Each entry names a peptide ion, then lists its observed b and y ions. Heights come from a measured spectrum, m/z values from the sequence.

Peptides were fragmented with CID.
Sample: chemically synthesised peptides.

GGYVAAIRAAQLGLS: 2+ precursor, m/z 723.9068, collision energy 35
- 219.134(82) = y2
- 276.155(237) = y3
- 278.114(58) = b3
- 377.182(87) = b4
- 389.239(1404) = y4
- 394.724(30) = b8++
- 408.240(4) = y8++
- 430.243(16) = b9++
- 448.219(169) = b5
- 464.782(19) = y9++
- 500.301(163) = y10++
- 517.298(1495) = y5
- 519.256(359) = b6
- 529.791(852) = b11++
- 535.819(69) = y11++
- 585.354(67) = y12++
- 586.333(1002) = b12++
- 588.335(363) = y6
- 614.844(7871) = b13++
- 632.340(596) = b7
- 659.372(466) = y7
- 666.885(27) = y13++
- 671.385(10000) = b14++
- 695.396(418) = y14++
- 788.441(974) = b8
- 815.473(837) = y8
- 859.478(590) = b9
- 928.557(455) = y9
- 930.516(3037) = b10
- 999.595(393) = y10
- 1058.574(3599) = b11
- 1070.632(283) = y11
- 1169.700(26) = y12
- 1171.658(2103) = b12
- 1228.680(979) = b13
- 1341.764(3) = b14

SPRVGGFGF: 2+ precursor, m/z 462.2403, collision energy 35
- 166.086(4097) = y1
- 185.092(209) = b2
- 223.108(5669) = y2
- 249.145(14) = b5++
- 341.193(1410) = b3
- 351.190(256) = b7++
- 370.176(953) = y3
- 370.198(953) = y7++
- 379.701(2183) = b8++
- 418.724(1181) = y8++
- 427.198(475) = y4
- 440.262(2045) = b4
- 484.219(739) = y5
- 497.283(1434) = b5
- 554.305(2020) = b6
- 583.287(1328) = y6
- 701.373(10000) = b7
- 739.389(834) = y7
- 758.394(8271) = b8
- 836.441(83) = y8

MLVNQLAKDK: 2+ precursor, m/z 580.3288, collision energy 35
- 245.132(4519) = b2
- 262.140(1984) = y2
- 344.200(1486) = b3
- 390.235(1729) = y3
- 408.732(751) = y7++
- 449.763(801) = b8++
- 458.243(7222) = b4
- 458.267(7222) = y8++
- 461.272(2832) = y4
- 507.276(407) = b9++
- 514.809(4697) = y9++
- 574.356(1857) = y5
- 586.302(222) = b5
- 699.386(871) = b6
- 702.414(1680) = y6
- 770.423(1219) = b7
- 816.457(10000) = y7
- 898.518(2007) = b8
- 915.526(9702) = y8
- 1013.545(3616) = b9
- 1028.610(1004) = y9

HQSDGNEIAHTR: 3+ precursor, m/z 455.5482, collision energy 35
- 175.119(492) = y1
- 177.082(10) = b3++
- 207.116(235) = y3++
- 234.596(54) = b4++
- 242.635(335) = y4++
- 263.106(45) = b5++
- 266.125(356) = b2
- 276.167(448) = y2
- 299.177(340) = y5++
- 320.128(90) = b6++
- 353.157(196) = b3
- 363.698(176) = y6++
- 384.649(875) = b7++
- 413.226(1378) = y3
- 441.191(1157) = b8++
- 449.230(10000) = y8++
- 468.184(392) = b4
- 476.710(168) = b9++
- 484.263(2355) = y4
- 525.205(221) = b5
- 545.239(1198) = b10++
- 550.260(1638) = y10++
- 595.763(480) = b11++
- 597.347(1450) = y5
- 614.289(751) = y11++
- 639.248(450) = b6
- 726.389(123) = y6
- 768.291(1344) = b7
- 840.432(8) = y7
- 881.375(145) = b8
- 897.454(22) = y8
- 952.412(74) = b9
- 1012.481(7) = y9

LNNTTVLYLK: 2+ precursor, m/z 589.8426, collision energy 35
- 228.134(2856) = b2
- 260.197(1090) = y2
- 342.177(787) = b3
- 368.734(18) = y6++
- 419.258(29) = y7++
- 423.260(3782) = y3
- 443.225(1494) = b4
- 476.279(271) = y8++
- 533.301(1066) = y9++
- 536.344(3672) = y4
- 544.273(511) = b5
- 635.413(2566) = y5
- 643.341(566) = b6
- 736.460(5884) = y6
- 756.425(639) = b7
- 837.508(4094) = y7
- 919.488(645) = b8
- 951.551(10000) = y8
- 1032.572(775) = b9
- 1065.594(1154) = y9

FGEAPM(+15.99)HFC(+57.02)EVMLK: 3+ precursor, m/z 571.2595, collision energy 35
- 196.122(3) = y3++
- 205.097(1119) = b2
- 260.197(95) = y2
- 310.178(25) = y5++
- 334.140(982) = b3
- 390.193(27) = y6++
- 391.237(89) = y3
- 393.666(101) = b7++
- 405.177(1289) = b4
- 463.727(184) = y7++
- 467.200(243) = b8++
- 490.306(285) = y4
- 502.230(81) = b5
- 532.257(364) = y8++
- 547.215(104) = b9++
- 605.774(327) = y9++
- 611.736(156) = b10++
- 619.348(103) = y5
- 649.265(65) = b6
- 654.301(10000) = y10++
- 661.271(166) = b11++
- 689.819(7139) = y11++
- 726.791(179) = b12++
- 754.341(5542) = y12++
- 779.379(294) = y6
- 782.852(7744) = y13++
- 783.333(7744) = b13++
- 786.324(92) = b7
- 926.447(177) = y7
- 933.392(22) = b8
- 1063.506(134) = y8
- 1093.423(5) = b9
- 1210.542(14) = y9
- 1222.466(2) = b10
- 1307.594(5) = y10
- 1321.534(9) = b11
- 1452.574(4) = b12

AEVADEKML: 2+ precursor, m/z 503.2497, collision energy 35
- 201.087(6001) = b2
- 263.142(1416) = y2
- 300.155(3713) = b3
- 318.157(22) = y5++
- 371.193(1849) = b4
- 372.182(594) = b7++
- 391.237(1003) = y3
- 403.210(3245) = y7++
- 437.702(2139) = b8++
- 467.731(424) = y8++
- 486.219(1722) = b5
- 520.280(1656) = y4
- 615.262(1150) = b6
- 635.307(5654) = y5
- 706.344(10000) = y6
- 743.357(2369) = b7
- 805.412(9502) = y7
- 874.398(7163) = b8
- 934.455(89) = y8